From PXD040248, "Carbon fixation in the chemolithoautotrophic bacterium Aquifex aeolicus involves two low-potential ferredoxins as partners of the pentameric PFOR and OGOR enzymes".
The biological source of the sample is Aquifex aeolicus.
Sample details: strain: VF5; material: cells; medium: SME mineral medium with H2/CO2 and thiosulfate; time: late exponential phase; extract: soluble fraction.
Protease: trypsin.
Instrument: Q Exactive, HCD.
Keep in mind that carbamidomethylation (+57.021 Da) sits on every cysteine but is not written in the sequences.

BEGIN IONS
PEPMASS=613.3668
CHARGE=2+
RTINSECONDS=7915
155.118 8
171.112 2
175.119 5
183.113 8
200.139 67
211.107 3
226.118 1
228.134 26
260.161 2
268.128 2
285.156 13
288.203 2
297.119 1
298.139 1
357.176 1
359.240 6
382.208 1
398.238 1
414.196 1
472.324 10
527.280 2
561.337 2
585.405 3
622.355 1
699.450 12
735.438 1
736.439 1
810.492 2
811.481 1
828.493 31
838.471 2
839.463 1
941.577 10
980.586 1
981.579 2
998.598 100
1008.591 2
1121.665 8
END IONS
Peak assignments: 175.119 y1 +R, 288.203 y2 +L, 359.240 y3 +A, 472.324 y4 +L, 585.405 y5 +I, 699.450 y6 +N, 828.493 y7 +E, 941.577 y8 +I, 998.598 y9 +G, 228.134 b2 +NI, 285.156 b3 +G, 398.238 b4 +I, 527.280 b5 +E, 980.586 y9-H2O, 981.579 y9-NH3, 211.107 b2-NH3, 268.128 b3-NH3, 200.139 a2, 171.112 internal-IG, 357.176 internal-IEN, 414.196 internal-GIEN
Proposed peptide: NIGIENILALR 99%
Chemical formula: C54H96N16O16
Error: +0.0 ppm
Cleavages seen: 9 of 10
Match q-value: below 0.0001
From protein: 5,10-methylenetetrahydrofolate reductase (metF, O67422)
Location: 97-107
Organism: Aquifex aeolicus
Order taken from the database: N1-I2